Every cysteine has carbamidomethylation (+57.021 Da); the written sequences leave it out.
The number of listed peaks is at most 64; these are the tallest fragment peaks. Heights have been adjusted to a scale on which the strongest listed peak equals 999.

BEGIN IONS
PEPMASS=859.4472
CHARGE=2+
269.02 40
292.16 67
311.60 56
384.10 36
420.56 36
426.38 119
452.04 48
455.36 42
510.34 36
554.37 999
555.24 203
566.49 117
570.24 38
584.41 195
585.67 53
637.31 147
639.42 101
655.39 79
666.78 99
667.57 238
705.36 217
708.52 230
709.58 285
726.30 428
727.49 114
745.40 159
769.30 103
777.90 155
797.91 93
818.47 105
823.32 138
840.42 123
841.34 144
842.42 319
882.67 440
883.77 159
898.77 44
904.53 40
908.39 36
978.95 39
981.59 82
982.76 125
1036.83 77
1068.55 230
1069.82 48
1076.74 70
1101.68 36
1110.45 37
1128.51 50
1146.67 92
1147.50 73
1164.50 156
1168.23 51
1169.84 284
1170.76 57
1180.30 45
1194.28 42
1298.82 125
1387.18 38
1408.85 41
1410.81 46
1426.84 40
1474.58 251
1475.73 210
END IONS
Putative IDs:
1. YQQETSVSQLPGRPK 99%
Chemical formula: C74H120N22O25
Calculated mass: 1716.8795 Da
Mass error: +0.2 ppm
Matched intensity: 49%
Bonds covered: 9 of 14
Protein: Protein TANC2 (TANC2, Q9HCD6)
Organism: Homo sapiens
Peaks accounted for: b2 292.16, y5 554.37, y5 iso1 555.24, y11++ 585.67, y6 667.57, a6 709.58, b7-H2O 818.47, y8 882.67, y8 iso1 883.77, y9 981.59, y10 1068.55, b10-H2O 1146.67, b10 1164.50, y11 1169.84, y11 iso1 1170.76, y12 1298.82, y13-H2O 1408.85, y13 1426.84, b13 1474.58, b13 iso1 1475.73

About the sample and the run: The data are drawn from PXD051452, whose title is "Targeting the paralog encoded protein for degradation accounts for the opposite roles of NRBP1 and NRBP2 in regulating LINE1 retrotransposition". Organism of origin: Homo sapiens. The sample: strain: MCF-7; material: cells; extract: immunoprecipitate, in-gel trypsin digest. Digestion was done with trypsin. Fragment tolerance: 0.5 m/z.